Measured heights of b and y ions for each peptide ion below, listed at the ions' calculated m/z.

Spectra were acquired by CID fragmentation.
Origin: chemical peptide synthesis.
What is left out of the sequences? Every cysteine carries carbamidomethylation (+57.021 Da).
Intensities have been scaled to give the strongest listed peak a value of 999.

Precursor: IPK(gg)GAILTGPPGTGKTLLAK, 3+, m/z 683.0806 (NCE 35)
331.234 = 32 = y3
416.269 = 32 = y8^2
444.318 = 32 = y4
453.282 = 290 = b3
454.782 = 97 = b8^2
483.293 = 64 = b9^2
493.306 = 161 = y10^2
510.303 = 64 = b4
531.819 = 64 = b10^2
541.832 = 999 = y11^2
545.366 = 97 = y5
570.343 = 741 = y12^2
581.341 = 161 = b5
608.856 = 64 = b12^2
620.867 = 419 = y13^2
659.380 = 64 = b13^2
673.461 = 97 = y6
694.425 = 226 = b6
730.482 = 161 = y7
733.951 = 97 = y15^2
751.938 = 64 = b15^2
769.469 = 97 = y16^2
797.980 = 612 = y17^2
802.462 = 97 = b16^2
807.509 = 193 = b7
831.530 = 97 = y8
859.004 = 97 = b17^2
888.551 = 193 = y9
908.556 = 290 = b8
915.546 = 226 = b18^2
919.049 = 483 = y18^2
951.065 = 97 = b19^2
965.578 = 483 = b9
967.575 = 290 = y19^2
985.604 = 612 = y10
1082.657 = 193 = y11
1139.678 = 97 = y12
1240.726 = 32 = y13

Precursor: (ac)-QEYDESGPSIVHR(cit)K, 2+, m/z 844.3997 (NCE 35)
300.119 = 240 = b2
304.198 = 240 = y2
419.251 = 40 = y7^2
441.257 = 360 = y3
463.182 = 370 = b3
491.277 = 50 = y9^2
540.325 = 430 = y4
555.799 = 210 = y10^2
578.209 = 210 = b4
613.312 = 170 = y11^2
653.409 = 110 = y5
694.844 = 589 = y12^2
707.252 = 380 = b5
740.441 = 150 = y6
759.365 = 699 = y13^2
771.347 = 370 = b13^2
794.284 = 819 = b6
837.494 = 360 = y7
851.305 = 310 = b7
894.516 = 999 = y8
948.358 = 30 = b8
981.548 = 959 = y9
1110.590 = 609 = y10
1148.474 = 50 = b10
1225.617 = 330 = y11
1247.543 = 120 = b11
1384.602 = 869 = b12
1388.680 = 140 = y12
1517.723 = 20 = y13
1541.687 = 280 = b13

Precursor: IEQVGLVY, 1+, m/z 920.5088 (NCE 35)
371.193 = 40 = b3
470.261 = 40 = b4
527.282 = 40 = b5
550.324 = 30 = y5
640.366 = 330 = b6
678.382 = 50 = y6
739.435 = 999 = b7

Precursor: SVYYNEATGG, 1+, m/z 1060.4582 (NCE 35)
434.188 = 31 = y5
513.234 = 31 = b4
548.231 = 187 = y6
627.277 = 109 = b5
711.294 = 437 = y7
756.320 = 515 = b6
827.357 = 562 = b7
874.358 = 952 = y8
928.405 = 999 = b8
985.426 = 812 = b9

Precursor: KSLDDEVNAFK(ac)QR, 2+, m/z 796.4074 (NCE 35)
303.178 = 80 = y2
329.218 = 30 = b3
444.245 = 210 = b4
473.283 = 280 = y3
559.272 = 270 = b5
560.269 = 50 = b10^2
620.352 = 400 = y4
688.315 = 120 = b6
691.389 = 370 = y5
709.352 = 10 = b12^2
732.360 = 70 = y12^2
787.383 = 999 = b7
805.432 = 719 = y6
901.426 = 90 = b8
904.500 = 519 = y7
972.463 = 120 = b9
1033.542 = 719 = y8
1119.532 = 140 = b10
1148.569 = 739 = y9
1263.596 = 310 = y10
1289.637 = 100 = b11
1376.680 = 230 = y11
1417.696 = 60 = b12
1463.713 = 430 = y12

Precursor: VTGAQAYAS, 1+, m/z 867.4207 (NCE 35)
411.187 = 20 = y4
457.241 = 80 = b5
528.278 = 150 = b6
539.246 = 40 = y5
667.305 = 40 = y7
691.341 = 679 = b7
762.378 = 999 = b8
768.352 = 20 = y8

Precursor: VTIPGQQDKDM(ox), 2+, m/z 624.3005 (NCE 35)
409.175 = 10 = y3
468.282 = 999 = b5
524.202 = 240 = y4
652.261 = 20 = y5
837.341 = 20 = y7
934.393 = 549 = y8
1047.478 = 20 = y9
1082.548 = 20 = b10

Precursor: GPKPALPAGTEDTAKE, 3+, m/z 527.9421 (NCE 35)
226.137 = 23 = b5^2
276.155 = 57 = y2
282.137 = 34 = y5^2
283.176 = 46 = b3
331.205 = 230 = b7^2
347.193 = 34 = y3
366.724 = 253 = b8^2
380.229 = 23 = b4
395.235 = 126 = b9^2
397.182 = 57 = y7^2
425.693 = 69 = y8^2
445.758 = 80 = b10^2
448.240 = 69 = y4
451.266 = 80 = b5
461.212 = 46 = y9^2
509.738 = 299 = y10^2
510.280 = 528 = b11^2
563.267 = 115 = y5
564.350 = 655 = b6
566.280 = 46 = y11^2
567.793 = 69 = b12^2
601.799 = 57 = y12^2
618.317 = 253 = b13^2
650.325 = 69 = y13^2
653.836 = 276 = b14^2
661.403 = 103 = b7
692.310 = 126 = y6
714.372 = 23 = y14^2
717.883 = 999 = b15^2
732.440 = 92 = b8
789.462 = 34 = b9
793.357 = 69 = y7
850.379 = 103 = y8
921.416 = 23 = y9

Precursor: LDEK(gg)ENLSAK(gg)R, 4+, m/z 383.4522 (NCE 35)
175.119 = 30 = y1
209.132 = 20 = y2^2
229.118 = 170 = b2
230.142 = 40 = y5^3
244.651 = 100 = y3^2
268.156 = 40 = y6^3
288.167 = 509 = y4^2
300.653 = 110 = b4^2
311.170 = 20 = y7^3
344.709 = 240 = y5^2
358.161 = 50 = b3
365.174 = 460 = b5^2
391.883 = 20 = y8^3
401.730 = 100 = y6^2
417.257 = 160 = y2
422.196 = 120 = b6^2
434.897 = 250 = y9^3
452.897 = 20 = b10^3
466.251 = 50 = y7^2
473.239 = 999 = y10^3
478.738 = 140 = b7^2
488.294 = 160 = y3
522.254 = 10 = b8^2
557.772 = 20 = b9^2
575.326 = 220 = y4
587.320 = 20 = y8^2
600.299 = 20 = b4
729.341 = 30 = b5
843.384 = 20 = b6

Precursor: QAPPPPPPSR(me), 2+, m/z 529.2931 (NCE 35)
332.692 = 20 = y6^2
381.219 = 20 = y7^2
429.745 = 999 = y8^2
470.272 = 10 = y4
567.325 = 30 = y5
664.378 = 20 = y6
761.430 = 20 = y7
858.483 = 20 = y8